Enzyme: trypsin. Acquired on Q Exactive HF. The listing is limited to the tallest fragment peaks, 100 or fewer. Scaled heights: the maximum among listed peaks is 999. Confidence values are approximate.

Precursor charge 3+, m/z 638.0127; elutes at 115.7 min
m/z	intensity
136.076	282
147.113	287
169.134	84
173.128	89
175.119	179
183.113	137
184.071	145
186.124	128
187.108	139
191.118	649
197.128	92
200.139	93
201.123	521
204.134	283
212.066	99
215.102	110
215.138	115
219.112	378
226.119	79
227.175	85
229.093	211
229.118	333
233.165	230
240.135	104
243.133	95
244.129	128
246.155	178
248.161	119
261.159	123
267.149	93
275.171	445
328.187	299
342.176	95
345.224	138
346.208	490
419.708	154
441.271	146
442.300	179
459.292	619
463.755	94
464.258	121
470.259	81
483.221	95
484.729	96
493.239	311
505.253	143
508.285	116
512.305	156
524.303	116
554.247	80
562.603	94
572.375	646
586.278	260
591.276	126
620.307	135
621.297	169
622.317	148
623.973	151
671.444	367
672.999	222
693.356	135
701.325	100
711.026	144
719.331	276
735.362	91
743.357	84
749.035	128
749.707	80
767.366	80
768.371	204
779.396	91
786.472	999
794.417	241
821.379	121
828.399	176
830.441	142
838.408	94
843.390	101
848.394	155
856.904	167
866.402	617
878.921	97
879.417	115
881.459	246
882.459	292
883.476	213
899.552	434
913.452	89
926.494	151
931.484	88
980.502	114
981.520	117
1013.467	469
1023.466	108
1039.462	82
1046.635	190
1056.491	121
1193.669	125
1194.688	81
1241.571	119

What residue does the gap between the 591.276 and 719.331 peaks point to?
Difference 128.055, in line with glutamine (Q) (residue mass 128.059).

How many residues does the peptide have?
A total of 17 residues.

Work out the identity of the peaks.
147.113,y1
204.134,y2
275.171,y3
346.208,y4
459.292,y5
572.375,y6
671.444,y7
786.472,y8
899.552,y9
1046.635,y10
219.112,b2
591.276,b5
719.331,b6
866.402,b7
1013.467,b8
1241.571,b10
621.297,b10^2
186.124,y2-18
187.108,y2-17
441.271,y9-18^2
701.325,b6-18
848.394,b7-18
191.118,a2
838.408,a7
201.123,int. ID-28
215.102,int. DV
227.175,int. IL
229.118,int. ID
233.165,int. FI-28
244.129,int. DK
261.159,int. FI
328.187,int. IDV

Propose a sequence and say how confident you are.
FAEDKQFFIDVILAAGK
Match probability: 0.99

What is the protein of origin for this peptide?
Glycosyltransferase (BATR1942_14760, A0ABM5M178), residues 213 to 229.

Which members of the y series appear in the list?
y1, y2, y3, y4, y5, y6, y7, y8, y9 and y10.

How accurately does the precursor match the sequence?
The theoretical m/z is 638.0120, which gives an error of +1.1 ppm.

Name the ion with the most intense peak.
That peak, m/z 786.472, is y8: the last 8 residues (DVILAAGK), charge 1+.